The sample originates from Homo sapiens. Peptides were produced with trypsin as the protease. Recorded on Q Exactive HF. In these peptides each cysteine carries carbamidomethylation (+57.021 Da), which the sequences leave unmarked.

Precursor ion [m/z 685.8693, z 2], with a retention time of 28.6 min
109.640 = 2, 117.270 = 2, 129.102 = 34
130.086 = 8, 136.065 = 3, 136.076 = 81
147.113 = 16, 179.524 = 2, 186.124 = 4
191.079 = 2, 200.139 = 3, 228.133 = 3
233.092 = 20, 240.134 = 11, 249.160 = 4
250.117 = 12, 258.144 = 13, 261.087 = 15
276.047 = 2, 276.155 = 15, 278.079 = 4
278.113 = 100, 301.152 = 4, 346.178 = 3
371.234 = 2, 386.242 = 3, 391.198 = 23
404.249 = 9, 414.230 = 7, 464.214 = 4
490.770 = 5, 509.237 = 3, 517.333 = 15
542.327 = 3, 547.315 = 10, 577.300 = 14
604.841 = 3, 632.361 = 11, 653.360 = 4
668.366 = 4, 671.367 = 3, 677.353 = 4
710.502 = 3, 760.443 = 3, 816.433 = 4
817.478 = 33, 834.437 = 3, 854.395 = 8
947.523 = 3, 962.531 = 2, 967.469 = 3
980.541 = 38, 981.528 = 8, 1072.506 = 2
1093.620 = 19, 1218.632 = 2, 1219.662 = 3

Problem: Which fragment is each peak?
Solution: 129.102 y1-18, 130.086 y1-17, 136.076 imm Y, 147.113 y1, 186.124 GK internal, 200.139 NL-28 internal, 228.133 NL internal, 250.117 a2, 258.144 y2-18, 261.087 b2-17, 276.155 y2, 278.113 b2, 301.152 GKD internal, 386.242 y3-18, 391.198 b3, 404.249 y3, 464.214 YGKD internal, 490.770 y8^2, 517.333 y4, 547.315 y9^2, 632.361 y5, 677.353 prec-17^2, 817.478 y7, 854.395 b7, 962.531 y8-18, 980.541 y8, 1093.620 y9

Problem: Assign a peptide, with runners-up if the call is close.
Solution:
* YNLYGKDIKEK - 0.99

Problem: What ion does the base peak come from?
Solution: The ion at m/z 278.113 is b2, corresponding to the first 2 residues (YN), charge 1+.